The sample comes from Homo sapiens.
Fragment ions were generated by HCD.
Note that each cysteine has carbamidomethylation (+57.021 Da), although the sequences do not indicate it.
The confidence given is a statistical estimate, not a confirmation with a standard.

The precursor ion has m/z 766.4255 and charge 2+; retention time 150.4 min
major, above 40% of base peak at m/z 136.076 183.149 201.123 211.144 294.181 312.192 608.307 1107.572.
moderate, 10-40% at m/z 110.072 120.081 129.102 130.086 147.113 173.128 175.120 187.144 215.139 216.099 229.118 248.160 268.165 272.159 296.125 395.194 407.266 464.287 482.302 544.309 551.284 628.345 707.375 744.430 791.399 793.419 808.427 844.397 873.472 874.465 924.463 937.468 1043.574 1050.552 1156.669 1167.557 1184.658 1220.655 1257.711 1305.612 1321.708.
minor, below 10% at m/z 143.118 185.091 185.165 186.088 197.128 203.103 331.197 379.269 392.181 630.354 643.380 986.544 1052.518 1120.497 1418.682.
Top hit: PLTLGIETVGGVM[+15.9949]TK [almost certain]
Molecular formula: C67H118N16O22S
Error: +2.4 ppm
Intensity explained: 67%
Bonds covered: 12 of 14
Species: Homo sapiens
Neutral mass: 1530.836 Da
Ions assigned: 129.102 -> y1-H2O, 130.086 -> y1-NH3, 147.113 -> y1, 173.128 -> internal-TV-CO, 183.149 -> a2, 187.144 -> internal-LT-CO, 197.128 -> internal-LT-H2O, 201.123 -> internal-TV, 211.144 -> b2, 215.139 -> internal-LT, 248.160 -> y2, 272.159 -> internal-TLG, 294.181 -> b3-H2O, 312.192 -> b3, 331.197 -> y3-CH4SO, 395.194 -> y3, 407.266 -> b4-H2O, 464.287 -> b5-H2O, 482.302 -> b5, 544.309 -> y6-CH4SO, 551.284 -> y5, 608.307 -> y6, 643.380 -> y7-CH4SO, 707.375 -> y7, 744.430 -> y8-CH4SO, 791.399 -> y8-NH3, 808.427 -> y8, 873.472 -> y9-CH4SO, 937.468 -> y9, 1043.574 -> y11-CH4SO, 1050.552 -> y10, 1107.572 -> y11, 1220.655 -> y12, 1257.711 -> y13-CH4SO, 1321.708 -> y13